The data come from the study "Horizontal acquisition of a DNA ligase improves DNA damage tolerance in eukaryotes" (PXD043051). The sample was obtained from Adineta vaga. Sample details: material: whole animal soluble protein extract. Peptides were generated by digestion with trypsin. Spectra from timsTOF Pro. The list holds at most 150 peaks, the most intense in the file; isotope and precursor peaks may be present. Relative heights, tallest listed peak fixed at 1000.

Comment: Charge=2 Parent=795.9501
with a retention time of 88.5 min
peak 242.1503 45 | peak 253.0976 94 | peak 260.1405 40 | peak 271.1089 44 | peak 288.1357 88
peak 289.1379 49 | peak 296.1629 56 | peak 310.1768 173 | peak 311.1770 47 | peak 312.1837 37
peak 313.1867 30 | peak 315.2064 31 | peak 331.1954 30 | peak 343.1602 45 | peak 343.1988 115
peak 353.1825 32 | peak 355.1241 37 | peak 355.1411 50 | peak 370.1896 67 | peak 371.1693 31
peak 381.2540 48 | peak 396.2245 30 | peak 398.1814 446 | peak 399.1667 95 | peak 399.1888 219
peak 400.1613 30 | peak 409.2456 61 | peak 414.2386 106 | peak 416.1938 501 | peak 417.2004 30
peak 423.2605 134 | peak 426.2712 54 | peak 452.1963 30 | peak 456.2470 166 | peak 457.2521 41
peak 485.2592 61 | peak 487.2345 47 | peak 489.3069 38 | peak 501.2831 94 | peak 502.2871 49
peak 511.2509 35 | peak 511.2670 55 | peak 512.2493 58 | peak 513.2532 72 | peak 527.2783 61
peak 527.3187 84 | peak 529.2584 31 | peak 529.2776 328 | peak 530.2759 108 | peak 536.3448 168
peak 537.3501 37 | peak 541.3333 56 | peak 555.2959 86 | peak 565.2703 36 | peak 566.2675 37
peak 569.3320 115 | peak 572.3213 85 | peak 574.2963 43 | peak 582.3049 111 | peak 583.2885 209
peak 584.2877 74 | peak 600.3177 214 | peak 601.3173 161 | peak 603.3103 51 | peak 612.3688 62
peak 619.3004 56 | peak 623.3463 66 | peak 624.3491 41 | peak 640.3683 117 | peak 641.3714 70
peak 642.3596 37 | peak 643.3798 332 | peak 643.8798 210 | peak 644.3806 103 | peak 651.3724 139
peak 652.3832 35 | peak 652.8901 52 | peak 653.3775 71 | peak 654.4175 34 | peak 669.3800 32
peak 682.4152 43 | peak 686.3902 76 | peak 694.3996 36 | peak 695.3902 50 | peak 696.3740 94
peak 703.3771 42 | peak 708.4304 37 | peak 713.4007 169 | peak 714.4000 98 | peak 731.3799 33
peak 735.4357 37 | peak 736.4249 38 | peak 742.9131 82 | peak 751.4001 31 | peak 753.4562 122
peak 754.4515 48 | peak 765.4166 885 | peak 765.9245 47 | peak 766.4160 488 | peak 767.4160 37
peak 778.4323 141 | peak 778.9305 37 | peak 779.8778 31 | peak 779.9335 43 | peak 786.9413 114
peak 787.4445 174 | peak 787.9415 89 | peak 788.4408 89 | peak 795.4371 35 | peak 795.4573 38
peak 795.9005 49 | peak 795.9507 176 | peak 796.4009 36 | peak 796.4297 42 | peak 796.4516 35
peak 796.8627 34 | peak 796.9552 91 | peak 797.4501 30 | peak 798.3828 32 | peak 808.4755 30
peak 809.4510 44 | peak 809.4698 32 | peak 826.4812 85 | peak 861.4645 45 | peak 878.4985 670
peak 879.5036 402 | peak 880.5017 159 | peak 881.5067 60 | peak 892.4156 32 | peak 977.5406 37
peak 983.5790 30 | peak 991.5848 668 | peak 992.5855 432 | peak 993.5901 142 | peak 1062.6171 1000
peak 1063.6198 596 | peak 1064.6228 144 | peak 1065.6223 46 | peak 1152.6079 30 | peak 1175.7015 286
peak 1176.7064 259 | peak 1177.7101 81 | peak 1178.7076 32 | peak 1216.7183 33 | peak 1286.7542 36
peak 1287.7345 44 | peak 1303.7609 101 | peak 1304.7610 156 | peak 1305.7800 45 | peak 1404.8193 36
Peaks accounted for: y2 +YK = 310.1768, y3 +I = 423.2605, y4 +L = 536.3448, y5 +D = 651.3724, y6 +N = 765.4166, y7 +L = 878.4985, y8 +L = 991.5848, y9 +A = 1062.6171, y10 +I = 1175.7015, y11 +Q = 1303.7609, y12 +T = 1404.8193, b2 +WT = 288.1357, b3 +Q = 416.1938, b4 +I = 529.2776, b5 +A = 600.3177, b6 +L = 713.4007, b7 +L = 826.4812, y7-NH3 = 861.4645, y11-H2O++ = 643.3798, y12-NH3++ = 694.3996, b3-H2O = 398.1814, b3-NH3 = 399.1667, b4-H2O = 511.2670, b4-NH3 = 512.2493, b5-H2O = 582.3049, b5-NH3 = 583.2885, b6-H2O = 695.3902, b6-NH3 = 696.3740, b7-H2O = 808.4755, b7-NH3 = 809.4510, a2 = 260.1405, a4 = 501.2831, a5 = 572.3213, p-H2O++ = 786.9413, p++ = 795.9507, int QI = 242.1503, int QIA = 313.1867, int LND = 343.1602, int TQI = 343.1988, int TQIA = 414.2386, int QIAL = 426.2712, int LLND = 456.2470, y2 M+1 = 311.1770, b3-H2O M+1 = 399.1888, b3 M+1 = 417.2004, int LLND M+1 = 457.2521, a4 M+1 = 502.2871, b4 M+1 = 530.2759, y4 M+1 = 537.3501, b5-NH3 M+1 = 584.2877, b5 M+1 = 601.3173, y11-H2O++ M+1 = 643.8798, y11-H2O++ M+2 = 644.3806, b6 M+1 = 714.4000, y6 M+1 = 766.4160, y6 M+2 = 767.4160, p-H2O++ M+1 = 787.4445, p-H2O++ M+2 = 787.9415, p-H2O++ M+3 = 788.4408, p++ M+1 = 796.4516, y7 M+1 = 879.5036, y7 M+2 = 880.5017, y7 M+3 = 881.5067, y8 M+1 = 992.5855, y8 M+2 = 993.5901, y9 M+1 = 1063.6198, y9 M+2 = 1064.6228, y9 M+3 = 1065.6223, y10 M+1 = 1176.7064, y10 M+2 = 1177.7101, y10 M+3 = 1178.7076, y11 M+1 = 1304.7610
Candidate peptides:
- WTQIALLNDLIYK 0.99
Modifications: none; Formula: C76H119N17O20; Monoisotopic mass: 1589.8817 Da; Mass error: +2.5 ppm; Share of listed intensity explained: 77%; Bonds covered: 11 of 12; Neutral mass: 1589.886 Da; Stretches of unproven order: Y12-K13